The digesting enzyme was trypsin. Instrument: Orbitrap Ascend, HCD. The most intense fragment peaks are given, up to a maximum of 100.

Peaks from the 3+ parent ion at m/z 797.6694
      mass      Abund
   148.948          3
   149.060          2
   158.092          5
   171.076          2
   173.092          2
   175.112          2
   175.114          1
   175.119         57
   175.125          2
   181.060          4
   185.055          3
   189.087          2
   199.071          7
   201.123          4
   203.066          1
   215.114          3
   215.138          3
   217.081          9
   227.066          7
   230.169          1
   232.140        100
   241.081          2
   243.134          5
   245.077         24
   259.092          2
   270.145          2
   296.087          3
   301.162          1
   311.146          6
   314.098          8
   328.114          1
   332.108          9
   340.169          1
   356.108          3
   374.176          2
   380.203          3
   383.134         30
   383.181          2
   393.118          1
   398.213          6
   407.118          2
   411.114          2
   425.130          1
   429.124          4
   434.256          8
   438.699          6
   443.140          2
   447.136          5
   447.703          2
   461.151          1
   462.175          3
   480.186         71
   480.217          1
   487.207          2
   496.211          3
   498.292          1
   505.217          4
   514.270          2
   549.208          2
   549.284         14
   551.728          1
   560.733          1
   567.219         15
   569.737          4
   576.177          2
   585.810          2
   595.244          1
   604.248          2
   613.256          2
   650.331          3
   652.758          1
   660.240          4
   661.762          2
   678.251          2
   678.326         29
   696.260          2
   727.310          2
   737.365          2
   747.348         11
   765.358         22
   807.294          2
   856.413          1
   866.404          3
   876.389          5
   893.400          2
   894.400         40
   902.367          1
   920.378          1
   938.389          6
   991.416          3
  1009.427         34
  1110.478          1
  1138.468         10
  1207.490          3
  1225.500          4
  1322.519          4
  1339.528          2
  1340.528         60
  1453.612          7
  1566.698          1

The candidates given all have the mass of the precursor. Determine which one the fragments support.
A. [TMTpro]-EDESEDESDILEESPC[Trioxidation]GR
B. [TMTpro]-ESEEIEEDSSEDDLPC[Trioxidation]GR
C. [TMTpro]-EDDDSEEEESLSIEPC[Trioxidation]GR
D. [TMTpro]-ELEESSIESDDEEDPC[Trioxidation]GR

[TMTpro]-EDESEDESDILEESPC[Trioxidation]GR, candidate A. How many b and y ions match? 18 for A, 6 for B, 6 for C and 5 for D.

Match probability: 90%
Peak annotations: [(232.140, "y2+"), (480.186, "y4+"), (1340.528, "b9+"), (175.119, "y1+"), (894.400, "b5+"), (1009.427, "b6+"), (383.134, "y3+"), (678.326, "b3+"), (245.077, "int(DE)"), (765.358, "b4+"), (567.219, "y5+"), (549.284, "b2+"), (747.348, "b4-H2O+"), (1138.468, "b7+"), (332.108, "int(DES)"), (217.081, "int(ES)"), (314.098, "int(DES-H2O)"), (434.256, "b1+"), (1453.612, "b10+"), (199.071, "int(ES-H2O)"), (227.066, "int(DE-H2O)"), (938.389, "y8+"), (243.134, "int(LE)"), (876.389, "b5-H2O+"), (447.136, "int(DESD)"), (158.092, "y1-NH3+"), (1322.519, "b9-H2O+"), (1225.500, "b8+"), (185.055, "int(SD-H2O)"), (991.416, "b6-H2O+"), (866.404, "a5+"), (650.331, "a3+"), (215.114, "y2-NH3+"), (462.175, "y4-H2O+"), (215.138, "int(LE-CO)"), (1207.490, "b8-H2O+"), (259.092, "int(EE)"), (807.294, "y7-H2O+"), (241.081, "int(EE-H2O)"), (549.208, "y5-H2O+"), (696.260, "y6+"), (678.251, "y6-H2O+"), (737.365, "a4+"), (189.087, "int(ES-CO)"), (461.151, "int(DESE)"), (203.066, "int(SD)"), (920.378, "y8-H2O+"), (1566.698, "b11+"), (1110.478, "a7+")]